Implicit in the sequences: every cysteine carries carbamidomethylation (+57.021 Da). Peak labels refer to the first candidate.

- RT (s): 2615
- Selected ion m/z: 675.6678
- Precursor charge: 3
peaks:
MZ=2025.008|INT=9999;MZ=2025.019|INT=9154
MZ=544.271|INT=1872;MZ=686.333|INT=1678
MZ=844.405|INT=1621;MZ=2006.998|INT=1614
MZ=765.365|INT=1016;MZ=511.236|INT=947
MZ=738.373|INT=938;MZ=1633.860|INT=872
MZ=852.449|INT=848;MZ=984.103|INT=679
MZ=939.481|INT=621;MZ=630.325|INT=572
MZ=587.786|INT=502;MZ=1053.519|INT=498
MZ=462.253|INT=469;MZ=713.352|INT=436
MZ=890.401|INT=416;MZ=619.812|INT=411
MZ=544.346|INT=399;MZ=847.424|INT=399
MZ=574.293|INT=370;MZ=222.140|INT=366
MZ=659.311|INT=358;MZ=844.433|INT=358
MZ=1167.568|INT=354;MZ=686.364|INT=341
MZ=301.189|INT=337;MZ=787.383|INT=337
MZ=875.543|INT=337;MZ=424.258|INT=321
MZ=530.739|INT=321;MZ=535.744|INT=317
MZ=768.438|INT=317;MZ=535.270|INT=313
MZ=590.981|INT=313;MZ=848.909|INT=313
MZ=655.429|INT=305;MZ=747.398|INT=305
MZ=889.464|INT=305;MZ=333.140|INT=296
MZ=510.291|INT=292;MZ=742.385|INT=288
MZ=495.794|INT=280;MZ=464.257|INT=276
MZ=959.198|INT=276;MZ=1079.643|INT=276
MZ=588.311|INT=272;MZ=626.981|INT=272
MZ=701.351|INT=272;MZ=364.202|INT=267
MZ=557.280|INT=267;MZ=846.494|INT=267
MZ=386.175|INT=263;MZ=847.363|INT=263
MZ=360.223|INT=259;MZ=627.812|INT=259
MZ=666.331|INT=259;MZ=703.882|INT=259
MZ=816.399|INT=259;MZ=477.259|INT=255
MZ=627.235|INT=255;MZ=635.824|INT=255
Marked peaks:
| m/z | ion |
|---|---|
| 511.24 | y4 |
| 738.37 | y6 +NL |
| 1053.52 | y9 +DSL |
| 619.81 | y11(2+) +GK |
| 557.28 | b4 |
| 686.33 | b5 +E |
| 787.38 | b6 +T |
| 844.41 | b7 +G |
| 544.27 | b9(2+) +KD |
| 587.79 | b10(2+) +S |
| 701.35 | b12(2+) +LN |
| 535.27 | b9-18(2+) |
| 635.82 | b11-17(2+) |
| 2025.01 | p |
Candidate: RWDVETGKDSLNLFCGK (confident)
Modified residues: only the fixed ones; Molecular formula: C88H137N25O28S; Theoretical neutral mass: 2023.9786 Da; Precursor mass error: +1.5 ppm; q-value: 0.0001; Precursor neutral mass: 2023.982 Da

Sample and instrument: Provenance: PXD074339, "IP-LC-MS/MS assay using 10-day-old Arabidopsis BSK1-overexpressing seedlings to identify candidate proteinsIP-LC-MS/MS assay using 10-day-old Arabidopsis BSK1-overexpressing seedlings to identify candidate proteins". Sampled organism(s): Arabidopsis thaliana. Experimental condition: material: seedlings; time: 10 days; extract: anti-GFP immunoprecipitation. Digestion was done with trypsin. Instrument used: timsTOF Pro. Fragmentation used: CID.